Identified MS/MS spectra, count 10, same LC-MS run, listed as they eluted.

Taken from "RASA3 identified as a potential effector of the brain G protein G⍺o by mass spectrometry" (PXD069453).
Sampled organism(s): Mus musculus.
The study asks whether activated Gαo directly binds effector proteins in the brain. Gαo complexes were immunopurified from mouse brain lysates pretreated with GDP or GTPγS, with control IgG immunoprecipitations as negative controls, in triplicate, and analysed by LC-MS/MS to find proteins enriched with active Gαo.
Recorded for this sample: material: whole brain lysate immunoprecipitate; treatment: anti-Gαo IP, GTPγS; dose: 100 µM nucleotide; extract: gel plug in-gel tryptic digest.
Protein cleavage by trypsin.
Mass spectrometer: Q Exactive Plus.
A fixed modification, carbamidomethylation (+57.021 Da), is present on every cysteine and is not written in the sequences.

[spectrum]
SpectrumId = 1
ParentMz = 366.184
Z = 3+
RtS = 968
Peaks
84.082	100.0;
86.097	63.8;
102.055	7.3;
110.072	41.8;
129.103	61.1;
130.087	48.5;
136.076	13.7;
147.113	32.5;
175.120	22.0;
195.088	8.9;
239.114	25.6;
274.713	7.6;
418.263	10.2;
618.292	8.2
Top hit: THTHSDSALK (very likely, 90%)
Explained intensity: 85%; Bonds covered: 3 of 9; Stretches of unproven order: T1-H2, T3-D6, S7-L9
Annotation: 84.082 K-NH3 immonium; 86.097 L/I immonium; 110.072 H immonium; 129.103 y1-H2O; 130.087 y1-NH3; 147.113 y1; 239.114 b2; 418.263 y4

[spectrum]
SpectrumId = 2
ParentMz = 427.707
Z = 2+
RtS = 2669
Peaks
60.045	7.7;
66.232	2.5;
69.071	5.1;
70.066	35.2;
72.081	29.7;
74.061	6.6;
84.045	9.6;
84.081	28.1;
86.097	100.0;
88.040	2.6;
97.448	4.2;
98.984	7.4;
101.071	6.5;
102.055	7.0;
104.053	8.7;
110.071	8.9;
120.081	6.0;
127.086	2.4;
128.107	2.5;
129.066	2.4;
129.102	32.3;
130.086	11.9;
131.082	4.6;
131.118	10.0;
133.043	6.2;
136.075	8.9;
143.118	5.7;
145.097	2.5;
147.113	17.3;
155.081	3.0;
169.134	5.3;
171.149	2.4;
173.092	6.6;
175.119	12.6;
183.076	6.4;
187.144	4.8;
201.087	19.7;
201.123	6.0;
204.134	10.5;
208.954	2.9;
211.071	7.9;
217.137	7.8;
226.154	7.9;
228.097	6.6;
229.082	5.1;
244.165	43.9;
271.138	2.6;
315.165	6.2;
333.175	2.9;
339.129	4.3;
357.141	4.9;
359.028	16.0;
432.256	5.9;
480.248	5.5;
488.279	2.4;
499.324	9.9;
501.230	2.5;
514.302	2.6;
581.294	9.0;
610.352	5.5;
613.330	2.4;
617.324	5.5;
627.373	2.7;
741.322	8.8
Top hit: ICTFEGK (near certain, 99%)
Explained intensity: 42%; Bonds covered: 6 of 6; Stretches of unproven order: none
Annotation: 74.061 T immonium; 84.045 E-H2O immonium; 84.081 K-NH3 immonium; 86.097 L/I immonium; 102.055 E immonium; 120.081 F immonium; 129.102 y1-H2O; 130.086 y1-NH3; 133.043 C(cam) immonium; 147.113 y1; 204.134 y2; 315.165 y3-H2O; 333.175 y3; 480.248 y4; 581.294 y5; 741.322 y6

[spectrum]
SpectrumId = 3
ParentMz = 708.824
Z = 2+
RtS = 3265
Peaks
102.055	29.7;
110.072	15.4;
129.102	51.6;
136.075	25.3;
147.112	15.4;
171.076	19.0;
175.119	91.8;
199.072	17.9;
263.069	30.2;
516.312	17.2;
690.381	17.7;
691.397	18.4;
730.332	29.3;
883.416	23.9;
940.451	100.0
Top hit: M(ox)DTIGHDDEVIR (very likely, 90%)
Explained intensity: 65%; Bonds covered: 5 of 11; Stretches of unproven order: M1-D2, T3-I4, H6-D8, E9-I11
Annotation: 102.055 E immonium; 110.072 H immonium; 175.119 y1; 199.072 b2-CH4SO; 263.069 b2; 516.312 y4; 883.416 y7; 940.451 y8

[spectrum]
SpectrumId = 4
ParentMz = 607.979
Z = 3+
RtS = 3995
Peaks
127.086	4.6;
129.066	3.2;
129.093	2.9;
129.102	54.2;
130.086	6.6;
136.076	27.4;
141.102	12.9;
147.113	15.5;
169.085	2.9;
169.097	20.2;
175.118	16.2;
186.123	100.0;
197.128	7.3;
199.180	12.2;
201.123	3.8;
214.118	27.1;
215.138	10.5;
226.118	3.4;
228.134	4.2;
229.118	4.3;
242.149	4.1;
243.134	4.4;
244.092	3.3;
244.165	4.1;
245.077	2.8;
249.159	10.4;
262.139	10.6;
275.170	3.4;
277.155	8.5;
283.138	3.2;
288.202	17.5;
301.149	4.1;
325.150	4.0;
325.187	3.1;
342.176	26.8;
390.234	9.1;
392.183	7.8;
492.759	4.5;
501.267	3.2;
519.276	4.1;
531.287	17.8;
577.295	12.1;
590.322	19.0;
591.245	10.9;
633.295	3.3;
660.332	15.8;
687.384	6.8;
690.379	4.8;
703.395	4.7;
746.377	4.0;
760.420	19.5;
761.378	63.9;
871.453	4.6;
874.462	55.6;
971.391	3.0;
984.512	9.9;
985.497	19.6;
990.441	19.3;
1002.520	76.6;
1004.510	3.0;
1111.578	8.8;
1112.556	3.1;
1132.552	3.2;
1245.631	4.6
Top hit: GKDLYLEDQGLAEKDK (near certain, 99%)
Explained intensity: 39%; Bonds covered: 10 of 15; Stretches of unproven order: G1-K2, L4-Y5, E7-Q9, L11-A12
Annotation: 129.102 y1-H2O; 130.086 y1-NH3; 136.076 Y immonium; 147.113 y1; 169.097 b2-NH3; 186.123 b2; 242.149 internal-GLA; 262.139 y2; 283.138 b3-H2O; 301.149 b3; 390.234 y3; 392.183 internal-DLY; 501.267 y4-H2O; 519.276 y4; 577.295 b5; 690.379 b6; 703.395 y6; 760.420 y7; 871.453 y8-NH3; 985.497 y9-H2O; 1132.552 y10; 1245.631 y11

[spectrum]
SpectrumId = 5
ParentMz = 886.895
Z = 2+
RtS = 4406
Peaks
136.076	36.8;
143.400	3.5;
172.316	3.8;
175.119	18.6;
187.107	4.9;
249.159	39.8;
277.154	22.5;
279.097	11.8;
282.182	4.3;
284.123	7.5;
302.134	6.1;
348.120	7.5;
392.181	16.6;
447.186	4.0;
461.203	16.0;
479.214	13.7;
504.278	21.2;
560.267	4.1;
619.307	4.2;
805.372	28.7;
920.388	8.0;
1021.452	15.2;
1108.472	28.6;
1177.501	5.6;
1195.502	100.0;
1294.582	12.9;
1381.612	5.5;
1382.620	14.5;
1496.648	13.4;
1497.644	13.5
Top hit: LYDSVSSTDGEDSLER (near certain, 99%)
Explained intensity: 92%; Bonds covered: 11 of 15; Stretches of unproven order: L1-Y2, G10-E11, S13-E15
Annotation: 136.076 Y immonium; 175.119 y1; 187.107 internal-SV; 249.159 a2; 277.154 b2; 279.097 internal-YD; 284.123 internal-DSV-H2O; 302.134 internal-DSV; 392.181 b3; 461.203 b4-H2O; 479.214 b4; 504.278 y4; 560.267 b5-H2O; 619.307 y5; 805.372 y7; 920.388 y8; 1021.452 y9; 1108.472 y10; 1177.501 y11-H2O; 1195.502 y11; 1294.582 y12; 1381.612 y13; 1496.648 y14; 1497.644 y14 13C

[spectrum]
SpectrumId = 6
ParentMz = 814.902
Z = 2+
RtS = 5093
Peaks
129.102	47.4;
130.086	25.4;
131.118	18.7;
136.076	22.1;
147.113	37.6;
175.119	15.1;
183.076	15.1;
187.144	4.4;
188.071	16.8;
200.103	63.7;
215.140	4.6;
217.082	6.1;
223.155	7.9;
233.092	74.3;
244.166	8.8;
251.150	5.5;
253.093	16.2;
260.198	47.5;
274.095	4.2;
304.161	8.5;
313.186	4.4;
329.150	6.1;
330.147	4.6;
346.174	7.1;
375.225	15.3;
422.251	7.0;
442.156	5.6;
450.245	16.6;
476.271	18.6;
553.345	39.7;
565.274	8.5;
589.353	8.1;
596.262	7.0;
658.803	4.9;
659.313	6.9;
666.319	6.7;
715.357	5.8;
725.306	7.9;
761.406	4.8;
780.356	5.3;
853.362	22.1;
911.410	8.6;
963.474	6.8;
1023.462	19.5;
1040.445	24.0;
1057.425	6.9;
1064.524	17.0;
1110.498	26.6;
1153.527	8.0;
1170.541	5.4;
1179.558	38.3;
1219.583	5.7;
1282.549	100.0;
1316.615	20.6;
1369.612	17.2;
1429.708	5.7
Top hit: AQLHDTNMELTDLK (near certain, 99%)
Explained intensity: 54%; Bonds covered: 12 of 13; Stretches of unproven order: A1-Q2
Annotation: 129.102 y1-H2O; 130.086 y1-NH3; 147.113 y1; 183.076 b2-NH3; 187.144 internal-LT-CO; 200.103 b2; 215.140 internal-LT; 217.082 internal-DT; 223.155 internal-LH-CO; 251.150 internal-LH; 253.093 internal-HD; 260.198 y2; 313.186 b3; 375.225 y3; 422.251 a4; 450.245 b4; 476.271 y4; 565.274 b5; 589.353 y5; 658.803 y11(2+); 666.319 b6; 715.357 y12(2+); 780.356 b7; 911.410 b8; 963.474 y8; 1040.445 b9; 1064.524 y9; 1153.527 b10; 1179.558 y10; 1316.615 y11; 1369.612 b12; 1429.708 y12

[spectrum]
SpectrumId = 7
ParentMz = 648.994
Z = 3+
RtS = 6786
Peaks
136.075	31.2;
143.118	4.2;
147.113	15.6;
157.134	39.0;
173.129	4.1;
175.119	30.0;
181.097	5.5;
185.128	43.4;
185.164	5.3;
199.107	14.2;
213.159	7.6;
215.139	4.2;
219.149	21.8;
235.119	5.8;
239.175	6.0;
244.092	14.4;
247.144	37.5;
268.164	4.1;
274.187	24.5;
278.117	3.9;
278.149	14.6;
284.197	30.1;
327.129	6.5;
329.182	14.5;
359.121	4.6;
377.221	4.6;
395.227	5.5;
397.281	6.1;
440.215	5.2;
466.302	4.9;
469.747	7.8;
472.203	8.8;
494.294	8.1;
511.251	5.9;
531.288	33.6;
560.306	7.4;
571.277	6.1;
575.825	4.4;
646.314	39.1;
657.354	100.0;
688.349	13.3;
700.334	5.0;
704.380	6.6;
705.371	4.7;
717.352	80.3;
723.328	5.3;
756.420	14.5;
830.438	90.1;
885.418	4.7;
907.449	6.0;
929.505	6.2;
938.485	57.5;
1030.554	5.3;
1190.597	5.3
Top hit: ALVLDQDCTVLADQEVR (near certain, 99%)
Explained intensity: 50%; Bonds covered: 11 of 16; Stretches of unproven order: A1-L2, D5-C8, Q14-E15
Annotation: 157.134 a2; 175.119 y1; 185.128 b2; 185.164 internal-LV-CO; 213.159 internal-LV; 244.092 internal-DQ; 274.187 y2; 284.197 b3; 359.121 internal-DQD; 397.281 b4; 472.203 internal-LDQD; 494.294 b5-H2O; 531.288 y4; 646.314 y5; 717.352 y6; 830.438 y7; 929.505 y8; 1030.554 y9

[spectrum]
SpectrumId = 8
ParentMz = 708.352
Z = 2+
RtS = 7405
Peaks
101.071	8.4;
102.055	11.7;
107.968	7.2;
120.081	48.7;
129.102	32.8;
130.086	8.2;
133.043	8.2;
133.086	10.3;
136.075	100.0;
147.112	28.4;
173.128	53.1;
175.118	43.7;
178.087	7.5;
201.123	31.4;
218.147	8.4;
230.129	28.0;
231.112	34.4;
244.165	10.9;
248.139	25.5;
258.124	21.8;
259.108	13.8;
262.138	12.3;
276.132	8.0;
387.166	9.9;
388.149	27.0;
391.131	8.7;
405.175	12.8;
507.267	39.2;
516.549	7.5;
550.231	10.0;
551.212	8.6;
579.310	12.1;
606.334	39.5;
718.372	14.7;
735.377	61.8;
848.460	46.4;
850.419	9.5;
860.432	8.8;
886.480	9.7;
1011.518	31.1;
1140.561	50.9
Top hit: QFEYIEVGQFR (near certain, 99%)
Explained intensity: 64%; Bonds covered: 7 of 10; Stretches of unproven order: Q1-F2, G8-F10
Annotation: 101.071 a1; 102.055 E immonium; 120.081 F immonium; 136.075 Y immonium; 175.118 y1; 248.139 a2; 258.124 b2-H2O; 259.108 b2-NH3; 276.132 b2; 387.166 b3-H2O; 388.149 b3-NH3; 405.175 b3; 507.267 y4; 550.231 b4-H2O; 551.212 b4-NH3; 606.334 y5; 735.377 y6; 848.460 y7; 1011.518 y8; 1140.561 y9

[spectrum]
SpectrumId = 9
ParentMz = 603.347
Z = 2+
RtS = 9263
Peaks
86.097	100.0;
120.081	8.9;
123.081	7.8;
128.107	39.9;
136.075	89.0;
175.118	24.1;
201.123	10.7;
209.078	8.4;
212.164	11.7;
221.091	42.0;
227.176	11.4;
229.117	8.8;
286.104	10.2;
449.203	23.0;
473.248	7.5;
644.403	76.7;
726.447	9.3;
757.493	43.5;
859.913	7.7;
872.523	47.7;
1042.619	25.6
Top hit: YGLDLGSLLVR (near certain, 99%)
Explained intensity: 82%; Bonds covered: 6 of 10; Stretches of unproven order: G6-V10
Annotation: 86.097 L/I immonium; 136.075 Y immonium; 175.118 y1; 201.123 internal-SL; 221.091 b2; 227.176 internal-LL; 229.117 internal-LD; 449.203 b4; 644.403 y6; 757.493 y7; 872.523 y8; 1042.619 y10

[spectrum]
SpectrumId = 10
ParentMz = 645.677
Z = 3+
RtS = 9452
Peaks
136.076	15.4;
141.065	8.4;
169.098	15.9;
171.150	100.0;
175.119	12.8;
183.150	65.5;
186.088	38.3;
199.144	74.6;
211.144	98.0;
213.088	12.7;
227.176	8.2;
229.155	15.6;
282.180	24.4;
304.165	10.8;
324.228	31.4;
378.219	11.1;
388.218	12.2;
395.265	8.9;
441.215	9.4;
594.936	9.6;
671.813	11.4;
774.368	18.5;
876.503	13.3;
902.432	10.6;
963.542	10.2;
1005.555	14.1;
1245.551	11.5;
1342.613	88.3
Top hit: VVAPILPDVEQFWHER (near certain, 99%)
Explained intensity: 81%; Bonds covered: 8 of 15; Stretches of unproven order: A3-L6, D8-E10, F12-W13
Annotation: 169.098 internal-AP; 171.150 a2; 175.119 y1; 183.150 internal-PI-CO; 199.144 b2; 211.144 internal-PI; 213.088 internal-PD; 227.176 internal-IL; 282.180 internal-API; 304.165 y2; 324.228 internal-PIL; 395.265 internal-APIL; 441.215 y3; 671.813 y10(2+); 774.368 y5; 902.432 y6; 1245.551 y9; 1342.613 y10